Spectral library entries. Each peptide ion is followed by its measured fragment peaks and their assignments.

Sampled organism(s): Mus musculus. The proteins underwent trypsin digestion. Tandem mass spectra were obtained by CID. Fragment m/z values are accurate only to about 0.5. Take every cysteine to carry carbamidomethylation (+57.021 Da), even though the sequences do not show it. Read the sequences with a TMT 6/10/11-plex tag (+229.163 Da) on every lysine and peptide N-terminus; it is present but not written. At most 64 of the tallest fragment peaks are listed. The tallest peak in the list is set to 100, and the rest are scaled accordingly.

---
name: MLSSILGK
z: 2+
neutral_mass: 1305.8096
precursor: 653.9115
peaks:
- {x: 1152.41, rel: 27}
- {x: 1151.38, rel: 23}
- {x: 1150.32, rel: 20}
- {x: 1149.32, rel: 34}
- {x: 1148.38, rel: 17}
- {x: 1077.47, rel: 20}
- {x: 946.37, rel: 65, annotation: "y(7)"}
- {x: 931.24, rel: 18, annotation: "b(7)"}
- {x: 875.32, rel: 9, annotation: "b(6) isotope"}
- {x: 874.26, rel: 55, annotation: "b(6)"}
- {x: 833.41, rel: 74, annotation: "y(6)"}
- {x: 775.50, rel: 17}
- {x: 767.79, rel: 13}
- {x: 761.22, rel: 59, annotation: "b(5)"}
- {x: 757.18, rel: 13}
- {x: 747.40, rel: 16, annotation: "y(5) isotope"}
- {x: 746.24, rel: 40, annotation: "y(5)"}
- {x: 743.16, rel: 16, annotation: "b(5)-18"}
- {x: 739.63, rel: 19}
- {x: 733.33, rel: 17}
- {x: 719.52, rel: 21}
- {x: 716.01, rel: 9}
- {x: 708.83, rel: 9}
- {x: 708.20, rel: 12}
- {x: 685.40, rel: 9}
- {x: 684.46, rel: 8}
- {x: 665.10, rel: 15}
- {x: 659.14, rel: 24, annotation: "y(4)"}
- {x: 647.95, rel: 30, annotation: "b(4)"}
- {x: 644.77, rel: 100, annotation: "precursor-18^2"}
- {x: 643.34, rel: 10}
- {x: 642.68, rel: 25}
- {x: 641.96, rel: 11}
- {x: 641.12, rel: 8, annotation: "y(4)-18"}
- {x: 640.42, rel: 8}
- {x: 639.57, rel: 15}
- {x: 638.59, rel: 23}
- {x: 636.66, rel: 16}
- {x: 635.93, rel: 15}
- {x: 632.97, rel: 10}
- {x: 630.09, rel: 17}
- {x: 628.93, rel: 23}
- {x: 625.04, rel: 22}
- {x: 621.99, rel: 25}
- {x: 620.93, rel: 45}
- {x: 619.74, rel: 11}
- {x: 618.86, rel: 23}
- {x: 603.34, rel: 11}
- {x: 596.20, rel: 14}
- {x: 590.82, rel: 9}
- {x: 587.71, rel: 21}
- {x: 578.10, rel: 26}
- {x: 574.72, rel: 15}
- {x: 561.05, rel: 30, annotation: "b(3)"}
- {x: 556.52, rel: 10}
- {x: 546.25, rel: 80, annotation: "y(3)"}
- {x: 532.03, rel: 21}
- {x: 500.02, rel: 13}
- {x: 474.14, rel: 56, annotation: "b(2)"}
- {x: 433.11, rel: 70, annotation: "y(2)"}
- {x: 376.19, rel: 26, annotation: "y(1)"}
- {x: 361.09, rel: 43, annotation: "b(1)"}
- {x: 333.15, rel: 16, annotation: "a(1)"}
- {x: 230.14, rel: 24}
Confidence: 99%

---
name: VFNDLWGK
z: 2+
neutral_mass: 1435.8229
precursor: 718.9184
peaks:
- {x: 1282.73, rel: 13}
- {x: 1281.59, rel: 17}
- {x: 1280.57, rel: 10}
- {x: 1279.78, rel: 9}
- {x: 1279.17, rel: 4}
- {x: 1278.55, rel: 6}
- {x: 1207.30, rel: 5}
- {x: 1108.40, rel: 32, annotation: "y(7)"}
- {x: 1004.31, rel: 15, annotation: "b(6)"}
- {x: 961.38, rel: 11, annotation: "y(6)"}
- {x: 958.34, rel: 4}
- {x: 849.84, rel: 5}
- {x: 847.31, rel: 9, annotation: "y(5)"}
- {x: 836.85, rel: 5}
- {x: 833.01, rel: 4}
- {x: 818.30, rel: 15, annotation: "b(5)"}
- {x: 797.95, rel: 4}
- {x: 795.63, rel: 4}
- {x: 794.96, rel: 6}
- {x: 775.15, rel: 4}
- {x: 768.21, rel: 6}
- {x: 754.65, rel: 5}
- {x: 754.00, rel: 7}
- {x: 746.46, rel: 5}
- {x: 733.32, rel: 7, annotation: "y(4) isotope"}
- {x: 732.31, rel: 63, annotation: "y(4)"}
- {x: 731.33, rel: 11}
- {x: 712.93, rel: 7}
- {x: 711.89, rel: 7}
- {x: 710.11, rel: 75, annotation: "precursor-18^2"}
- {x: 708.36, rel: 8}
- {x: 706.27, rel: 8, annotation: "b(4) isotope"}
- {x: 705.29, rel: 100, annotation: "b(4)"}
- {x: 703.80, rel: 13}
- {x: 702.88, rel: 5}
- {x: 702.18, rel: 6}
- {x: 701.25, rel: 24}
- {x: 700.50, rel: 6}
- {x: 699.17, rel: 7}
- {x: 697.70, rel: 53}
- {x: 694.33, rel: 5}
- {x: 692.34, rel: 42}
- {x: 687.20, rel: 9, annotation: "b(4)-18"}
- {x: 686.18, rel: 7}
- {x: 683.60, rel: 13}
- {x: 680.54, rel: 7}
- {x: 677.42, rel: 6}
- {x: 667.93, rel: 6}
- {x: 666.31, rel: 5}
- {x: 665.05, rel: 6}
- {x: 641.28, rel: 12}
- {x: 632.99, rel: 4}
- {x: 619.30, rel: 23, annotation: "y(3)"}
- {x: 608.36, rel: 4}
- {x: 590.18, rel: 6, annotation: "b(3)"}
- {x: 530.23, rel: 5}
- {x: 504.16, rel: 4}
- {x: 476.27, rel: 7, annotation: "b(2)"}
- {x: 448.41, rel: 5}
- {x: 433.26, rel: 15, annotation: "y(2)"}
- {x: 376.33, rel: 10, annotation: "y(1)"}
- {x: 329.31, rel: 16, annotation: "b(1)"}
- {x: 301.23, rel: 8, annotation: "a(1)"}
- {x: 230.09, rel: 9}
Confidence: 99%